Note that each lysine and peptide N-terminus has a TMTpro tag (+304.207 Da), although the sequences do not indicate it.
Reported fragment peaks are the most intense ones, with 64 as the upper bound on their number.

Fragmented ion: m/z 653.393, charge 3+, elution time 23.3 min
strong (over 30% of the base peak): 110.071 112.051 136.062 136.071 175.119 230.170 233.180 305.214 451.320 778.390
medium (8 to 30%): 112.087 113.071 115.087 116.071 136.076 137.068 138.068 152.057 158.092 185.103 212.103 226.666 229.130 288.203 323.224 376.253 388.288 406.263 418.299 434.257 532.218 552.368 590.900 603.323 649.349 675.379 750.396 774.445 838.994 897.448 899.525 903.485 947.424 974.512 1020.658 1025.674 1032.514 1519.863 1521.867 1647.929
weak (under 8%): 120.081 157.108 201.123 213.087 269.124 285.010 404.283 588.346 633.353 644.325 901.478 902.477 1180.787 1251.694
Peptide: ETNEPVKTK
Estimated probability: 90%
Other candidates: none
Molecular formula: C68[13C]21H151N15[15N]6O26
Explained intensity: 19%
Bonds covered: 6 of 8
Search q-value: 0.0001
Observed mass: 1957.157 Da
Annotated peaks:
| m/z | ion |
|---|---|
| 451.320 | y1 |
| 552.368 | y2 |
| 1180.787 | y5 |
| 590.900 | y5²⁺ |
| 434.257 | b1 |
| 649.349 | b3 |
| 778.390 | b4 |
| 974.512 | b6 |
| 406.263 | a1 |
| 750.396 | a4 |
| 305.214 | whole tag |

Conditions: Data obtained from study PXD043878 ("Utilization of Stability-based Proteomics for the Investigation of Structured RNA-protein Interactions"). Taxon: Homo sapiens. Sample details: strain: LNCaP; material: nuclear lysate. Protein digestion was performed with trypsin. Spectra from Orbitrap Exploris 480, fragmentation method HCD.